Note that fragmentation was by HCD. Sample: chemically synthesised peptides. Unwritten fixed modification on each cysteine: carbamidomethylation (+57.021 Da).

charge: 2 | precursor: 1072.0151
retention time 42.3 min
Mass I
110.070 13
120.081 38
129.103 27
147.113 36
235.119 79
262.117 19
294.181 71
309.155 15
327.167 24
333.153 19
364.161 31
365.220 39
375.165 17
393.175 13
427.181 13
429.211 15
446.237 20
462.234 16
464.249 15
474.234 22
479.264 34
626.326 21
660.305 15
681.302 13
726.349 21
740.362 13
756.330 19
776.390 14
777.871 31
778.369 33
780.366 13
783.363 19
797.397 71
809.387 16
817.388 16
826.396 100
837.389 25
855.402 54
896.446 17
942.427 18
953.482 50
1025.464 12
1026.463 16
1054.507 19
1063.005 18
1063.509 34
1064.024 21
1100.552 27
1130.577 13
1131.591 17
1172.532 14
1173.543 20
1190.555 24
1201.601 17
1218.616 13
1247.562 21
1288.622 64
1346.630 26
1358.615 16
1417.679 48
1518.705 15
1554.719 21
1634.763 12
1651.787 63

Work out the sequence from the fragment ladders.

Precursor m/z 1072.0151, charge 2+, neutral mass 2142.016 Da.

y series | from C-terminus | start H2O + H+ (19.018):
y1 147.113: +128.095 = K
y2 294.181: +147.068 = F
y3 365.220: +71.039 = A
y4 479.264: +114.044 = N
y5 626.326: +147.062 = F
y6 740.362: +114.036 = N
y7 797.397: +57.035 = G
y8 896.446: +99.049 = V
y9 953.482: +57.036 = G
y10 1100.552: +147.070 = F
y11 1201.601: +101.049 = T
y12 1288.622: +87.021 = S
y13 1417.679: +129.057 = E
y14 1554.719: +137.040 = H
y15 1651.787: +97.068 = P
MH+ minus the last y ion: 491.24 = an unassigned stretch

Stepping through the b ions from the N-terminus, beginning from a proton (1.007):
b? 726.349: +725.342 = an unassigned stretch
b? 855.402: +129.053 = E
b? 942.427: +87.025 = S
b? 1190.555: +248.128 = a gap (could be F + T, in either order)
b? 1247.562: +57.007 = G
b? 1346.630: +99.068 = V

That gives <491.24>PHESTFGVGNFNAFK; these steps do not settle the rest.

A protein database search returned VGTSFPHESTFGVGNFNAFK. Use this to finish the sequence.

491.24 = VGTSF (calculated 491.238)
Total: 2142.017 Da calculated, 2142.016 Da from the precursor.

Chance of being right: 99%
Explained peaks:
| m/z | ion |
|---|---|
| 826.40 | y15++ |
| 235.12 | internal-PH |
| 294.18 | y2+ |
| 797.40 | y7+ |
| 1288.62 | y12+ |
| 1651.79 | y15+ |
| 855.40 | b8+ |
| 953.48 | y9+ |
| 1417.68 | y13+ |
| 365.22 | y3+ |
| 120.08 | F immonium |
| 147.11 | y1+ |
| 479.26 | y4+ |
| 1063.51 | prec-NH3++ |
| 778.37 | y14++ 13C |
| 364.16 | internal-PHE |
| 777.87 | y14++ |
| 1100.55 | y10+ |
| 129.10 | a2+ |
| 1346.63 | b13+ |
| 837.39 | b8-H2O+ |
| 1190.56 | b11+ |
| 327.17 | b4-H2O+ |
| 474.23 | b5-H2O+ |
| 1247.56 | b12+ |
| 726.35 | b7+ |
| 1554.72 | y14+ |
| 626.33 | y5+ |
| 1173.54 | b11-H2O+ 13C |
| 262.12 | internal-NF |
| 333.15 | internal-FNA |
| 1063.01 | prec-H2O++ |
| 942.43 | b9+ |
| 1201.60 | y11+ |
| 896.45 | y8+ |
| 817.39 | y15-H2O++ |
| 462.23 | y4-NH3+ |
| 1026.46 | b10-H2O+ 13C |
| 1172.53 | b11-H2O+ |
| 780.37 | y7-NH3+ |
| 740.36 | y6+ |
| 110.07 | H immonium |
| 393.18 | internal-GTSF |
| 1634.76 | y15-NH3+ |
| 1025.46 | b10-H2O+ |